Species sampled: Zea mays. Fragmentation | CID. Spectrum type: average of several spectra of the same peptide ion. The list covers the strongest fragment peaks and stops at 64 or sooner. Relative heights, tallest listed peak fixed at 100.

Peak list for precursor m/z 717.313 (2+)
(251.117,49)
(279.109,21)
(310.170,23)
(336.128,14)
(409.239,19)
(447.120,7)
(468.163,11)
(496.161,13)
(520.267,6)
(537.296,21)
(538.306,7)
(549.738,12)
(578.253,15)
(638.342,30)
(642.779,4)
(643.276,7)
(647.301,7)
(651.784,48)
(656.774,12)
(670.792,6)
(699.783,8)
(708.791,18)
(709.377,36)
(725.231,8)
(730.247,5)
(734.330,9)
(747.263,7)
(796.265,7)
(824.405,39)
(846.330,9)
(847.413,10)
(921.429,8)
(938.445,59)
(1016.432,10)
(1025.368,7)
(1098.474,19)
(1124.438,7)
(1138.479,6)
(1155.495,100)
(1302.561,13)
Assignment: MFGC(cam)NDATQVYK 99%
Mods: carbamidomethylation on C4
Elemental formula: C61H92N16O20S2
Calculated mass: 1432.6115 Da
Species: Zea mays
Residues the ladder does not order: Y11-K12
Explained peaks:
251.12,a2+
279.11,b2+
310.17,y2+
409.24,y3+
447.12,GC(cam)ND internal
468.16,a4+
496.16,b4+
520.27,y4-NH3+
537.30,y4+
538.31,y4+ iso1
549.74,y9++
578.25,y10++
638.34,y5+
642.78,y11-H2O++
643.28,y11-NH3++
651.78,y11++
708.79,parent-NH3++
709.38,y6+
725.23,b6+
796.27,b7+
824.41,y7+
938.45,y8+
1025.37,b9+
1098.47,y9+
1124.44,b10+
1155.50,y10+
1302.56,y11+